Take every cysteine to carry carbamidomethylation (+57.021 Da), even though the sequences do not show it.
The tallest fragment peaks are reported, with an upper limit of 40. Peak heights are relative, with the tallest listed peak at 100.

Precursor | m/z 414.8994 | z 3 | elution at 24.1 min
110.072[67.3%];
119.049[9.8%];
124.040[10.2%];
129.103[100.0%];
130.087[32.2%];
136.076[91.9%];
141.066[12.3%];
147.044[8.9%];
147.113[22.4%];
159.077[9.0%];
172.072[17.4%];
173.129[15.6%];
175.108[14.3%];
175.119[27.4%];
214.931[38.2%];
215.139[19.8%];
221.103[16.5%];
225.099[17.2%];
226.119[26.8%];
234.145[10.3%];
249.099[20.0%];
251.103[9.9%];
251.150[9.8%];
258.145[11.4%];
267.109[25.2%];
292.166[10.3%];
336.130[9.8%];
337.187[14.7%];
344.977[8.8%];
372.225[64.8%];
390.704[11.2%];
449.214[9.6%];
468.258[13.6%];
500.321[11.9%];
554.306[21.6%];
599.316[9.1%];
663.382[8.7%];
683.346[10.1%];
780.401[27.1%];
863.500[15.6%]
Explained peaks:
110.072  imm H
129.103  y1-H2O+
130.087  y1-NH3+
136.076  imm Y
147.113  y1+
215.139  a2+
258.145  y2-NH3+
372.225  y3+
449.214  b4-H2O+
500.321  y4+
663.382  y5+
863.500  y7+
First choice: LEHSLYKPQK, 99%
Modifications: none; Molecular formula: C57H91N15O16; Calculated monoisotopic mass: 1241.6768 Da; Matched intensity: 51%; Bonds covered: 5 of 9; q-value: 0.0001; Protein match: BRCA1-A complex subunit Abraxas 1 (ABRAXAS1, Q6UWZ7); Protein positions: 149-158; Protein's organism: Homo sapiens; Observed mass: 1241.676 Da; Residues the ladder does not order: L1-H3, S4-L5, P8-Q9

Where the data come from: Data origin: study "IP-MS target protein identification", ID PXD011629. Protease used: trypsin. Fragmentation used: HCD.